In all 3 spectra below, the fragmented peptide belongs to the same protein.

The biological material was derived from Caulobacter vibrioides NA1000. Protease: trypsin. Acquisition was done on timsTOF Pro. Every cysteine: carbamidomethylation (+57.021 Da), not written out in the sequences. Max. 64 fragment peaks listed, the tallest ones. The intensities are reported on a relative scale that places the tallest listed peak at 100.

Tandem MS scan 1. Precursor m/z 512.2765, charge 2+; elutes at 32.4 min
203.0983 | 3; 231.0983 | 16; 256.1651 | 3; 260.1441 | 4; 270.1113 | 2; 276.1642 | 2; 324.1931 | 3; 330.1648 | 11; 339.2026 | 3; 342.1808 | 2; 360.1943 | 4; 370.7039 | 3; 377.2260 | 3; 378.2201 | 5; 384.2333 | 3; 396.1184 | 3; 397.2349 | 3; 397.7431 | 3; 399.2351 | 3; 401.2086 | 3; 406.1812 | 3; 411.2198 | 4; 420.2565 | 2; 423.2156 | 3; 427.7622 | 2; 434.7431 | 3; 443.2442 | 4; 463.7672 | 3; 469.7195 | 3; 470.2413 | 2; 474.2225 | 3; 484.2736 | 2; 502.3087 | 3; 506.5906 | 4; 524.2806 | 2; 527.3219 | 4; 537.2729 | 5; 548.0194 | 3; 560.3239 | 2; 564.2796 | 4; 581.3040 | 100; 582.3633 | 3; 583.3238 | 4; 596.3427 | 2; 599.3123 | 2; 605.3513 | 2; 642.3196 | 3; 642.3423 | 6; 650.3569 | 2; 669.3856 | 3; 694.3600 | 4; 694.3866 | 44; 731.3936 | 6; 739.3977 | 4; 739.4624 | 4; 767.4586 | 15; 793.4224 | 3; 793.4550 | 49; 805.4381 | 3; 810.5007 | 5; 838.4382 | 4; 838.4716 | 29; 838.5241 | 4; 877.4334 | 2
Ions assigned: 276.16: y2; 524.28: y4; 581.30: y5; 694.39: y6; 793.46: y7; 397.23: y7 2+; 231.10: b2; 330.16: b3; 443.24: b4; 564.28: y5-NH3
Match: TEVLGFTTR (high, 99%)

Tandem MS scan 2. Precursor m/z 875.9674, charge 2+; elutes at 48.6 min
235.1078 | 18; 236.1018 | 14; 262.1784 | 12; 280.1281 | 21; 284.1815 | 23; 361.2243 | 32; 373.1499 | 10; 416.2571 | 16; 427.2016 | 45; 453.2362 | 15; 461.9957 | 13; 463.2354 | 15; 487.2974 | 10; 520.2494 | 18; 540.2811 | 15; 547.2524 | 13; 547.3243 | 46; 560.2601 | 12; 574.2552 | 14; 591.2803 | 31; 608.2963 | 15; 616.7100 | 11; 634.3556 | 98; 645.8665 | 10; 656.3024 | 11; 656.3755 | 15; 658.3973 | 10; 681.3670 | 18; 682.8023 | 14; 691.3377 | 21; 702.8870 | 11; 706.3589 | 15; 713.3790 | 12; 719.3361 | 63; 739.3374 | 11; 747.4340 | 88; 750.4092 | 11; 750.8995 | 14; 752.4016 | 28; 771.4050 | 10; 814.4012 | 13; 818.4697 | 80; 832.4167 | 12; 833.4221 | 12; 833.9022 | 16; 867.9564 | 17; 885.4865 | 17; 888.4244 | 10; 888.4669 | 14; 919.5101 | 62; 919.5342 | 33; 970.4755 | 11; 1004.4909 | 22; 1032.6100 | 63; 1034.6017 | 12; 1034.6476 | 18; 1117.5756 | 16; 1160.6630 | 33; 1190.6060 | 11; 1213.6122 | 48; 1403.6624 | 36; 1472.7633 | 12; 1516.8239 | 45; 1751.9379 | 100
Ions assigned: 361.22: y3; 547.32: y5; 634.36: y6; 747.43: y7; 818.47: y8; 919.51: y9; 1032.61: y10; 1160.66: y11; 1516.82: y14; 235.11: b2; 591.28: b5; 719.34: b6; 832.42: b7; 1004.49: b9; 1117.58: b10; 750.41: y14-NH3 2+; 574.26: b5-NH3; 814.40: b7-H2O; 1472.76: b14-NH3; 691.34: a6; 833.42: b7 M+1
Match: AYLDQQLTALSSVVSR (high, 99%)

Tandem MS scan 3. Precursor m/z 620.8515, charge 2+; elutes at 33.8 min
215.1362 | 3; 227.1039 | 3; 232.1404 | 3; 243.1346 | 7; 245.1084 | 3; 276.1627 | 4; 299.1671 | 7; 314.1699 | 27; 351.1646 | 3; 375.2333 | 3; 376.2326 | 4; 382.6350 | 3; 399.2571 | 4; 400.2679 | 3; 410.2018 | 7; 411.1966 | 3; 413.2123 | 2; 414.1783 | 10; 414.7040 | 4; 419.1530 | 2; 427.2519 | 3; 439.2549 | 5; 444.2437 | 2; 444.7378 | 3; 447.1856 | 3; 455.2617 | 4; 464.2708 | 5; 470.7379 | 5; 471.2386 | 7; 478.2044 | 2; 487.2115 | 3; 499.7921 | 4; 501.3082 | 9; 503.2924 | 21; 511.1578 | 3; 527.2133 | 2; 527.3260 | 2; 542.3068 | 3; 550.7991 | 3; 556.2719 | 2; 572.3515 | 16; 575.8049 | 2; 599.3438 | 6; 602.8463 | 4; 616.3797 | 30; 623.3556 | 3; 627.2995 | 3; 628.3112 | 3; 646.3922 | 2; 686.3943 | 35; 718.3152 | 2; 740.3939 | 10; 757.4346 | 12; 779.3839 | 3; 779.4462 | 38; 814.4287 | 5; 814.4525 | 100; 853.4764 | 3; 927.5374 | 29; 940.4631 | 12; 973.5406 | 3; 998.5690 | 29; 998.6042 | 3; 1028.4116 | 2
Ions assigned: 501.31: y5; 572.35: y6; 686.39: y7; 757.43: y8; 814.45: y9; 927.54: y10; 464.27: y10 2+; 998.57: y11; 499.79: y11 2+; 243.13: b2; 314.17: b3; 427.25: b4; 740.39: b8; 853.48: b9; 215.14: a2; 399.26: a4
Match: LEAIGANALGGVR (high, 99%)
Further peaks fit a co-eluting peptide: EGLCYLQVTR, 2+, precursor 619.81. Ions: 375.23: y3; 503.29: y4; 616.38: y5; 779.45: y6

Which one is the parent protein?
Cobaltochelatase subunit CobT (CCNA_00708, A0A0H3C7M1).

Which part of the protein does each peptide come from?
LEAIGANALGGVR (103-115), AYLDQQLTALSSVVSR (335-350), TEVLGFTTR (443-451).

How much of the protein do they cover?
covered=38; length=642 residues; coverage=6%